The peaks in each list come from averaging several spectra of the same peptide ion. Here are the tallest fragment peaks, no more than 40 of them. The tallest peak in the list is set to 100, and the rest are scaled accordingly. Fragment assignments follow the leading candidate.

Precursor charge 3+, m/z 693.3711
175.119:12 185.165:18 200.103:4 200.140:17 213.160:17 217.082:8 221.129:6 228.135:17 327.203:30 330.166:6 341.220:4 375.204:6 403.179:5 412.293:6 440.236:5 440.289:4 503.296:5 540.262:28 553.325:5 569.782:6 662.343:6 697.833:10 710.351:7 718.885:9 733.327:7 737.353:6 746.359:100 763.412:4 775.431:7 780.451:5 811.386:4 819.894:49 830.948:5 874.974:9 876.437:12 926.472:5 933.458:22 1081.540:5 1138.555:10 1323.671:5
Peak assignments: 175.119 = y1 | 217.082 = b2 | 330.166 = b3 | 341.220 = internal NLL | 412.293 = internal LLGK | 440.236 = y3 | 553.325 = y4 | 569.782 = y9²⁺ | 662.343 = y11²⁺ | 718.885 = y12²⁺ | 775.431 = y13²⁺ | 780.451 = y6 | 830.948 = y14-NH3²⁺ | 874.974 = y15²⁺ | 1138.555 = y9 | 1323.671 = y11
Candidate: TDIAQLLGKDAD(+57.02)NLLQHR, probability 40% or TDIAQLLGKD(+57.02)ADNLLQHR, probability 40% or TDIAQLLGK(+57.02)DADNLLQHR, probability 20%

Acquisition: Source organism: Escherichia coli. The method of fragmentation was HCD.